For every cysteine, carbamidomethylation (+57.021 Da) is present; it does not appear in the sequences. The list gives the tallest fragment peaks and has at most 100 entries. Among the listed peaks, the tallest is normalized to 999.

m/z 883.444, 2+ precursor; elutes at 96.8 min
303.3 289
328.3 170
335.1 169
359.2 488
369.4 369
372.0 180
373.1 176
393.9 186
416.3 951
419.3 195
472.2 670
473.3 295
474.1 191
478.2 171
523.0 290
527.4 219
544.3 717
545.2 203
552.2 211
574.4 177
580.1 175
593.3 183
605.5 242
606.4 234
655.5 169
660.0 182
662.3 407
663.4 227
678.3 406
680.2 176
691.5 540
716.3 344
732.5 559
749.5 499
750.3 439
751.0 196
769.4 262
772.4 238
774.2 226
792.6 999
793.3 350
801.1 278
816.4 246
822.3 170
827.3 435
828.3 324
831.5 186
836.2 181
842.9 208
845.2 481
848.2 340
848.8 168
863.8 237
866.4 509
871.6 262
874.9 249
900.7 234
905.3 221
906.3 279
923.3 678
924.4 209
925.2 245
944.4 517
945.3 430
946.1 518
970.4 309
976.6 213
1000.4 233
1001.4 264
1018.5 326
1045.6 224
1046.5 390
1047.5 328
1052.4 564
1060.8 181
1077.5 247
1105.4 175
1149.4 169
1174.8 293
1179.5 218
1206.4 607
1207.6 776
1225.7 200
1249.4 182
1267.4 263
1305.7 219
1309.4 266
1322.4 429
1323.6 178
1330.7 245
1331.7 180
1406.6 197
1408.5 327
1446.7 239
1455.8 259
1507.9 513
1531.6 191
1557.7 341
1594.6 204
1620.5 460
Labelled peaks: 359.2 y3+ +VIK, 472.2 y4+ +L, 944.4 y9+, 1045.6 y10+ +T, 1305.7 y12+ +ME, 822.3 b7+
Proposed sequence: VVDM[Oxidation]METGSNDVLVIK [medium, 65%] or VVDMM[Oxidation]ETGSNDVLVIK [very low, 25%]
The doubt is over which residue is modified.
Protein: Ribosome maturation factor RimM (rimM, P0A7X8); Precursor neutral mass: 1764.873 Da

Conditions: The specimen is from Escherichia coli. Conditions of this sample: material: cells. The sample was digested using trypsin. Which instrument and fragmentation? LTQ Orbitrap Elite and CID. Fragment m/z values are accurate only to about 0.5.